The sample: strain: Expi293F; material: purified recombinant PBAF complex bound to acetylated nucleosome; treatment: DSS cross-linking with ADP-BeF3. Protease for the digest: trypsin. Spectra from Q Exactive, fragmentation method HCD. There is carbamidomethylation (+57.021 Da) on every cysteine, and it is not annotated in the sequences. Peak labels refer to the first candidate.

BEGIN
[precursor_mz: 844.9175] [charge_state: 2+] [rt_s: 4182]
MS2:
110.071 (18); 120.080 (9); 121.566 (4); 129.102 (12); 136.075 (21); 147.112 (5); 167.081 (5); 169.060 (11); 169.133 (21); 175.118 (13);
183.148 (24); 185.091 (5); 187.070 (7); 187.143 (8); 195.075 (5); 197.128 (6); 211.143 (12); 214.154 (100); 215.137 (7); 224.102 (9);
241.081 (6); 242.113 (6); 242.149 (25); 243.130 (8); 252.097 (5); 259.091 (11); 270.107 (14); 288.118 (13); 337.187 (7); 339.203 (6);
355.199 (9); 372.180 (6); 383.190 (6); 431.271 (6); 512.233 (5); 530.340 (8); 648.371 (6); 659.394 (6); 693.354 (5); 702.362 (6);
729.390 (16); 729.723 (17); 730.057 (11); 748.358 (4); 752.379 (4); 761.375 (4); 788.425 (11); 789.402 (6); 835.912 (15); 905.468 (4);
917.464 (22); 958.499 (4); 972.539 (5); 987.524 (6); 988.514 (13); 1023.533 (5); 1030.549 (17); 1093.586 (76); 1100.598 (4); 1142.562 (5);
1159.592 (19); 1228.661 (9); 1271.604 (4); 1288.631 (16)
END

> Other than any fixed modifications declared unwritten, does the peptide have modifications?
Nope.

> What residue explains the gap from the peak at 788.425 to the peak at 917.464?
Peak-to-peak difference 129.039; matches glutamate (E), residue mass 129.043.

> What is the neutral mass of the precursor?
1687.820 Da, where the mass equals 2 times (m/z − 1.00728).

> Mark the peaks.
y1 (147.112), y3 (431.271), y4 (530.340), y6 (788.425), y7 (917.464), y8 (1030.549), y9 (1159.592), y10 (1288.631), b2 (187.070), b3 (288.118), y1-H2O (129.102), y9-NH3 (1142.562), y10-NH3 (1271.604), b2-H2O (169.060), b3-H2O (270.107), b4-H2O (383.190), b5-H2O (512.233), precursor-H2O^2 (835.912)

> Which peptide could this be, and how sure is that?
EGTLEEIEEEVRQK
How sure: 99%
Not ruled out: none in contention

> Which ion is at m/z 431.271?
mz=431.271; ion=y3; description=the last 3 residues (RQK), charge 1+

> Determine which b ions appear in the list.
b2 and b3.